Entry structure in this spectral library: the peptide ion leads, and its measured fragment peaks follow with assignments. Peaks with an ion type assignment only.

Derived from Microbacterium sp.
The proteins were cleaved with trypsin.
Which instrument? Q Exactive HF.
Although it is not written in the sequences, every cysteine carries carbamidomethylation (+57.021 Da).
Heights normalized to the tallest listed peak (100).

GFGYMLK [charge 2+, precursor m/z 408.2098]
611.3223[17] y5
554.2991[2] y4
391.2376[7] y3
352.1306[14] internal-GYM
260.1967[12] y2
242.1878[2] y2-18
221.0930[11] internal-GY
205.0978[8] b2
193.0969[3] internal-GY-28
177.1023[100] a2
147.1133[14] y1
136.0763[6] imm. Y
130.0866[7] y1-17
129.1027[10] y1-18
120.0811[90] imm. F
104.0531[17] imm. M
86.0970[18] imm. L/I
84.0816[8] imm. K-17
Posterior probability: 99%

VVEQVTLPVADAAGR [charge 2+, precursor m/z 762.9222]
1326.6993[6] y13
1197.6638[4] y12
1069.5985[24] y11
970.5311[73] y10
869.4847[18] y9
756.3975[100] y8
456.2458[16] b4
374.2128[21] y4
357.1762[7] internal-VEQ
258.1082[18] internal-EQ
240.0983[20] internal-EQ-18
201.1246[3] internal-VT
199.1441[32] b2
175.1190[5] y1
171.1490[29] a2
129.0657[4] internal-AG
Posterior probability: 99%

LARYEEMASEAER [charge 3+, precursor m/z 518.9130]
964.4498[9] b8
893.4239[28] b7
793.3524[11] y7
762.3798[87] b6
734.3896[16] a6
662.3133[59] y6
644.3065[10] y6-18
633.3392[19] b5
591.2744[100] y5
504.2391[29] y4
486.2336[9] y4-18
375.1990[51] y3
358.1733[12] y3-17
341.2296[6] b3
304.1624[6] y2
287.1377[4] y2-17
217.0829[12] internal-SE
189.0874[14] internal-SE-28
175.1194[65] y1
159.0773[12] internal-AS
158.0929[14] y1-17
157.1340[6] a2
141.0661[4] internal-AS-18
136.0760[71] imm. Y
131.0820[10] internal-AS-28
112.0876[5] imm. R-17
Posterior probability: 99%

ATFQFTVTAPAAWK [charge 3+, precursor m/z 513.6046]
744.4045[13] y7
678.3215[8] b6-18
572.3200[72] y5
475.2652[21] y4
404.2287[11] y3
333.1911[31] y2
276.1341[25] internal-FQ
249.1221[7] internal-TF
240.1335[35] internal-APA
221.1282[8] internal-TF-28
173.0922[21] b2
169.0966[11] internal-AP
159.0910[14] imm. W
147.1130[33] y1
145.0966[46] a2
141.1025[11] internal-AP-28
130.0862[34] y1-17
129.1024[32] y1-18
120.0811[100] imm. F
Posterior probability: 99%

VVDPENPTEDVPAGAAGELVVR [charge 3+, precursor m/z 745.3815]
1096.4790[19] b10
1039.5900[100] y11
942.5366[35] y10
871.5039[63] y9
814.4797[13] y8
743.4445[36] y7
672.4050[50] y6
654.3097[27] b6
486.3377[14] y4
456.1721[10] internal-DPEN
443.1766[40] internal-PTED
373.2550[6] y3
368.1919[10] internal-PAGAA
341.1456[32] internal-PEN
314.1714[12] b3
297.1569[21] internal-PAGA
268.1656[20] internal-VPA
226.1187[48] internal-PAG
199.1444[18] b2
175.1190[36] y1
171.1488[30] a2
Posterior probability: 99%